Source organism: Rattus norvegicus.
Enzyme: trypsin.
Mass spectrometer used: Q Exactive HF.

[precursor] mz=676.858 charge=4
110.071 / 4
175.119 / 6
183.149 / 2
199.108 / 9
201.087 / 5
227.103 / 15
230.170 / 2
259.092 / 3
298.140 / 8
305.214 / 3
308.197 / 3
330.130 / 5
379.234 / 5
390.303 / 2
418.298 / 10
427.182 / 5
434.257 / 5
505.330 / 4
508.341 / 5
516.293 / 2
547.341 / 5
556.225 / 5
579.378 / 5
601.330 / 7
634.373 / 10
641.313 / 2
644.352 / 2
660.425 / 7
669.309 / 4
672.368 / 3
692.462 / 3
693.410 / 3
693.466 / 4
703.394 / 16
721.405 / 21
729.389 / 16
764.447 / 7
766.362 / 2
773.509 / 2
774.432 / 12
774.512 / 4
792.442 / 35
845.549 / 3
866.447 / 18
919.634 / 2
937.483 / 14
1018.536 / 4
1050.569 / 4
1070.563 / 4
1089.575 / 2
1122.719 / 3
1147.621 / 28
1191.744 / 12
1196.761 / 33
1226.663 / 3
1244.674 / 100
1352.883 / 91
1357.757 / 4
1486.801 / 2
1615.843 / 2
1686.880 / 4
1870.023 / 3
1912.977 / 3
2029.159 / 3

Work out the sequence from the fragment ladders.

Given a precursor m/z of 676.858 and a charge of 4+, the neutral mass equals 2703.403 Da.

y ladder, starting at 19.018 for water plus a proton, read from the C-terminus:
y1 175.119: +156.101 = R
y 601.330: +426.211 = a gap that this step does not resolve
y 672.368: +71.038 = A
y 729.389: +57.021 = G
y 866.447: +137.058 = H
y 937.483: +71.036 = A
y 1050.569: +113.086 = L/I
y 1147.621: +97.052 = P
y 1244.674: +97.053 = P
y 1357.757: +113.083 = L/I
y 1486.801: +129.044 = E
y 1615.843: +129.042 = E
y 1686.880: +71.037 = A
y 1912.977: +226.097 = a gap consistent with E + P
Going from the last y ion to the whole peptide (MH+): 791.43 = a gap that this step does not resolve

b ladder, read from the N-terminal end, beginning with a proton (1.007):
b1 418.298: +417.291 = L/I with the terminal +304.21
b2 505.330: +87.032 = S
b3 634.373: +129.043 = E
b4 721.405: +87.032 = S
b5 792.442: +71.037 = A
b7 1018.536: +226.094 = a gap consistent with E + P
b8 1089.575: +71.039 = A

Sequence with mass gaps: [TMTpro]-LSESA(226.094 Da)AEELPPLAHGA(426.211 Da)R. Leu and Ile weigh the same, so both are written L.

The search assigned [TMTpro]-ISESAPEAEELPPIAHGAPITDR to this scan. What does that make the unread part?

226.094: PE, 226.095 by calculation
426.211: PITD, 426.211 by calculation
Peptide mass: 2703.404 Da (calculated).

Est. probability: 0.99
Assigned peaks: 110.071: immonium H | 175.119: y1 | 199.108: int. PE-28 | 201.087: int. EA | 227.103: int. PE | 259.092: int. EE | 298.140: int. APE | 305.214: tag ion | 308.197: int. LPP | 330.130: int. EAE | 379.234: int. PPIA | 390.303: a1 | 418.298: b1 | 427.182: int. PEAE | 505.330: b2 | 516.293: int. PPIAH | 556.225: int. PEAEE | 601.330: y5 | 634.373: b3 | 669.309: int. PEAEEL | 672.368: y6 | 693.410: a4 | 703.394: b4-18 | 721.405: b4 | 729.389: y7 | 764.447: a5 | 774.432: b5-18 | 792.442: b5 | 866.447: y8 | 937.483: y9 | 1018.536: b7 | 1050.569: y10 | 1089.575: b8 | 1147.621: y11 | 1226.663: y12-18 | 1244.674: y12 | 1357.757: y13 | 1486.801: y14 | 1615.843: y15 | 1686.880: y16 | 1912.977: y18